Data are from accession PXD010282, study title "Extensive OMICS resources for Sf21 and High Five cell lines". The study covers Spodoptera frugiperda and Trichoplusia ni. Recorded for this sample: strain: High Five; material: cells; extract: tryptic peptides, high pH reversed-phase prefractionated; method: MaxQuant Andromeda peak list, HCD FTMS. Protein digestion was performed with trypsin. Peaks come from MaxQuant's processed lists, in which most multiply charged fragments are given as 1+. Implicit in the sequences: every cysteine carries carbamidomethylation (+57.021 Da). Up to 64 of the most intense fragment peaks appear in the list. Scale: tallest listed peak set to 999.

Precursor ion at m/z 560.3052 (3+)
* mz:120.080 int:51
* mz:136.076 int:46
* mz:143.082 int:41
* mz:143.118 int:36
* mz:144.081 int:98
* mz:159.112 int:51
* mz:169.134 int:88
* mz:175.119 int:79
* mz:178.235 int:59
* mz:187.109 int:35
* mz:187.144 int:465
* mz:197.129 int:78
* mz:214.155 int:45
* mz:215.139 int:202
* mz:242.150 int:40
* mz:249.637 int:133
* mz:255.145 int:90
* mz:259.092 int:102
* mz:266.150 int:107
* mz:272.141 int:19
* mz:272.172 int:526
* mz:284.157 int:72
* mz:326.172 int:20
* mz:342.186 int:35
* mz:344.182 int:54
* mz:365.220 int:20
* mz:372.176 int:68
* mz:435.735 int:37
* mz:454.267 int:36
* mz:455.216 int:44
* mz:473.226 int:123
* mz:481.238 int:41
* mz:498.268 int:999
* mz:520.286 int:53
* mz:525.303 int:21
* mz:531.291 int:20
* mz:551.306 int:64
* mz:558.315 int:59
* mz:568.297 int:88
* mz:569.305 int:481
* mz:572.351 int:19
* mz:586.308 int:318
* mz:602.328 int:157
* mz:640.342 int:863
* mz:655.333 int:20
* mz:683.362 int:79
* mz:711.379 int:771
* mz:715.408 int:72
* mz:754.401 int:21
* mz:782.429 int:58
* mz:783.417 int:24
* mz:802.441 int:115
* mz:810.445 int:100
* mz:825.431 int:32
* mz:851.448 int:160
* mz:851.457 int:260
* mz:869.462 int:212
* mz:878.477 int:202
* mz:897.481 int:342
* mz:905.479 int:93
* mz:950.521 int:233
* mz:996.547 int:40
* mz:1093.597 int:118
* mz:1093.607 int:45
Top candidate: TLEELPVSVAAAPEPR
Match confidence: 0.99
Chemical formula: C74H123N19O25; Calculated mass: 1677.8938 Da; Error: +0.0 ppm; Matched intensity: 79%; Source protein: LOW QUALITY PROTEIN: nuclear pore complex protein Nup205 (LOC113493667, A0A7E5VGK5); Protein positions: 1151-1166; Protein's organism: Trichoplusia ni
Peaks accounted for: 143.08 is internal AA | 159.11 is internal VS-CO | 175.12 is y1 | 187.11 is internal VS | 187.14 is a2 | 197.13 is b2-H2O | 215.14 is b2 | 242.15 is internal VAA | 249.64 is y4 2+ | 255.15 is y2-NH3 | 259.09 is internal EE | 272.17 is y2 | 326.17 is b3-H2O | 344.18 is b3 | 372.18 is internal LEE | 454.27 is internal PVSVA | 455.22 is b4-H2O | 473.23 is b4 | 481.24 is y4-NH3 | 498.27 is y4 | 525.30 is internal PVSVAA | 558.32 is a5 | 568.30 is b5-H2O | 569.31 is y5 | 586.31 is b5 | 640.34 is y6 | 683.36 is b6 | 711.38 is y7 | 782.43 is b7 | 810.45 is y8 | 851.45 is b8-H2O | 869.46 is b8 | 897.48 is y9 | 950.52 is b9-H2O | 996.55 is y10 | 1093.60 is y11